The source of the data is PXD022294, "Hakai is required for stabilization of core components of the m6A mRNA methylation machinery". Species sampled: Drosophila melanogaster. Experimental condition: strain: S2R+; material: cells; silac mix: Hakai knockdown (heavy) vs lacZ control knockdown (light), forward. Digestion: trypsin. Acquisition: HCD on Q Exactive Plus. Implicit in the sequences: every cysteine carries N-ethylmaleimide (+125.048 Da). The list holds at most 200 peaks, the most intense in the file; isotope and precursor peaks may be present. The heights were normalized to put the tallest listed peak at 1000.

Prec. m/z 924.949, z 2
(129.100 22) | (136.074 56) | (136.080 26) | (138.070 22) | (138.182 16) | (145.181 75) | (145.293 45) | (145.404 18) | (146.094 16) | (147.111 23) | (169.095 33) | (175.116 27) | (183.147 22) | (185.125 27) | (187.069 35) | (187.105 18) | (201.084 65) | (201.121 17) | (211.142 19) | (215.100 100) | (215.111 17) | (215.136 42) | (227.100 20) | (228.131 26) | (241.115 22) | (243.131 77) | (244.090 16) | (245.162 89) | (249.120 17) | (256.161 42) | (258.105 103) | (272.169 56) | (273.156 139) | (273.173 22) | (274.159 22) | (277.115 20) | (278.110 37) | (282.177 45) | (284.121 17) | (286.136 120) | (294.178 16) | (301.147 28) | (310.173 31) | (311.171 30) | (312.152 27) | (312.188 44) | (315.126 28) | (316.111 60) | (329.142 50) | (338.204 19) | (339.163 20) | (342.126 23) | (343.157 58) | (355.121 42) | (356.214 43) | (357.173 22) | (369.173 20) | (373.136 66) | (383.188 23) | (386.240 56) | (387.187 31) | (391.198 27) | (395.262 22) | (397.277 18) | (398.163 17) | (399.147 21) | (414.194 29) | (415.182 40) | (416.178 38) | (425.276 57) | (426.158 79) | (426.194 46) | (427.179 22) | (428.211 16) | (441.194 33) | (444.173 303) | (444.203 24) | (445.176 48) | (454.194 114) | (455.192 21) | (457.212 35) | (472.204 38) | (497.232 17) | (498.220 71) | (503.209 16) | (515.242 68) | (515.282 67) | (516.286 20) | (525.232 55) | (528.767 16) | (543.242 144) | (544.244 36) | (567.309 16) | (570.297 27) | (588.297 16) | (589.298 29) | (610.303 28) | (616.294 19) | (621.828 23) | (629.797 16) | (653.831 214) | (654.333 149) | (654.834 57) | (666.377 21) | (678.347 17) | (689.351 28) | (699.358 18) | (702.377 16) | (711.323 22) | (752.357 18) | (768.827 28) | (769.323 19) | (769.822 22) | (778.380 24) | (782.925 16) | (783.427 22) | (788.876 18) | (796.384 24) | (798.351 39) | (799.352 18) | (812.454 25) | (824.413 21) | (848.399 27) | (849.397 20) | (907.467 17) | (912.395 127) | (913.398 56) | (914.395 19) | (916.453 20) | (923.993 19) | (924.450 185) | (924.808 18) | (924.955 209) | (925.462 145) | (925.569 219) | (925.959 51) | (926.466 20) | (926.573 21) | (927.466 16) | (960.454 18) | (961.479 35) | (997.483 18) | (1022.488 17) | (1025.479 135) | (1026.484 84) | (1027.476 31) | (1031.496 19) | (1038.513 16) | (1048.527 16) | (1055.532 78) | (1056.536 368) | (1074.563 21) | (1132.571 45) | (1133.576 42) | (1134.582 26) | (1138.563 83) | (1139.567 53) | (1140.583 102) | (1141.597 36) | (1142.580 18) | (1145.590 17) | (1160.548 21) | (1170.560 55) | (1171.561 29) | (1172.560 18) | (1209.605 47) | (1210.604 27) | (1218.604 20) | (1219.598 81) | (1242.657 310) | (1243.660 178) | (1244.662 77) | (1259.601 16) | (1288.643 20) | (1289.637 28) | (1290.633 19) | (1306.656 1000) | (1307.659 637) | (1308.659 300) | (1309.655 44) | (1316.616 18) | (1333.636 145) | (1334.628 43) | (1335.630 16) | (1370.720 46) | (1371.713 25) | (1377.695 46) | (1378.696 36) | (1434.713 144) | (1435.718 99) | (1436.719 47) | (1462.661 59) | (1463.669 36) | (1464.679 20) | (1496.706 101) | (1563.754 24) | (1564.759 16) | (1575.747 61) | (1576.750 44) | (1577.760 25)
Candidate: VDAEGAPALLNCLM[Oxidation]YK
Certainty: 99%
PTMs: oxidation on M14 | Calculated monoisotopic mass: 1847.8798 Da | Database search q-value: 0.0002 | Protein: dolichyl-diphosphooligosaccharide--protein glycotransferase (Stt3B, Q7KN63) | Position in protein: 679-694 | Order taken from the database: V1-D2
Marked peaks: {"147.11": "y1", "310.17": "y2", "457.21": "y3", "570.30": "y4", "798.35": "y5", "912.40": "y6", "1025.48": "y7", "1138.56": "y8", "1209.61": "y9", "1306.66": "y10", "653.83": "y10^2", "1377.70": "y11", "689.35": "y11^2", "1434.71": "y12", "1563.75": "y13", "215.10": "b2", "286.14": "b3", "415.18": "b4", "472.20": "b5", "543.24": "b6", "711.32": "b8", "824.41": "b9", "848.40": "y6-64", "961.48": "y7-64", "1074.56": "y8-64", "1242.66": "y10-64", "1289.64": "y10-17", "621.83": "y10-64^2", "1370.72": "y12-64", "454.19": "b5-18", "525.23": "b6-18", "187.11": "a2", "387.19": "a4", "515.24": "a6", "373.14": "internal-DAEG", "136.07": "Imm-Y", "544.24": "b6+i", "654.33": "y10^2+i", "654.83": "y10^2+2i", "799.35": "y5+i", "849.40": "y6-64+i", "913.40": "y6+i", "914.40": "y6+2i", "1026.48": "y7+i", "1139.57": "y8+i", "1210.60": "y9+i", "1243.66": "y10-64+i", "1244.66": "y10-64+2i", "1290.63": "y10-17+i", "1307.66": "y10+i", "1308.66": "y10+2i", "1309.66": "y10+3i", "1371.71": "y12-64+i", "1378.70": "y11+i", "1435.72": "y12+i", "1436.72": "y12+2i", "1564.76": "y13+i"}